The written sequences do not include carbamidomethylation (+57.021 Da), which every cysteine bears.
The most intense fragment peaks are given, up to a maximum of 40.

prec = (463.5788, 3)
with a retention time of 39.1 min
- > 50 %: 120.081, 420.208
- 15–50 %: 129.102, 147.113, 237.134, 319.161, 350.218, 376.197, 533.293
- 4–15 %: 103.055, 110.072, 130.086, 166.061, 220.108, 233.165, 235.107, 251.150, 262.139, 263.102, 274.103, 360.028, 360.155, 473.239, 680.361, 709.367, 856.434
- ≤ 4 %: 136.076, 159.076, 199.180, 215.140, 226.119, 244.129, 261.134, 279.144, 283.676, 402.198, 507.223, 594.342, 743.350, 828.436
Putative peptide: VHLPFDFITGDK - 99%
Modified residues: none
Theoretical neutral mass: 1387.7136 Da
Mass error: +0.7 ppm
Bond coverage: 9 of 11
Source protein: Phosphoglycerate kinase (EmuJ_001043100, A0A068YDR2)
Taxon: Echinococcus multilocularis
Measured neutral mass: 1387.715 Da
Order not fixed by the main ion series: V1-H2, P4-F5
Fragment annotation:
H immonium: 110.072
F immonium: 120.081
y1-H2O: 129.102
y1-NH3: 130.086
y1: 147.113
int. TG: 159.076
int. IT: 215.140
int. FD-CO: 235.107
b2: 237.134
y2-H2O: 244.129
int. HL: 251.150
y2: 262.139
int. FD: 263.102
int. TGD: 274.103
y3: 319.161
b3: 350.218
int. PFD: 360.155
y4-H2O: 402.198
y4: 420.208
int. LPFD: 473.239
int. PFDF: 507.223
y5: 533.293
b5: 594.342
y6: 680.361
b6: 709.367
a7: 828.436
b7: 856.434

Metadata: Sample organism: Echinococcus multilocularis. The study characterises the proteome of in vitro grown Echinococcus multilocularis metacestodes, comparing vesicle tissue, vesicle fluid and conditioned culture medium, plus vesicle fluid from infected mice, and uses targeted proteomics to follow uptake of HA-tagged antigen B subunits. Recorded for this sample: material: metacestode vesicle tissue; method: nanoLC C18, Q Exactive, data-dependent label-free. Digestion was done with trypsin. Fragmentation method: HCD.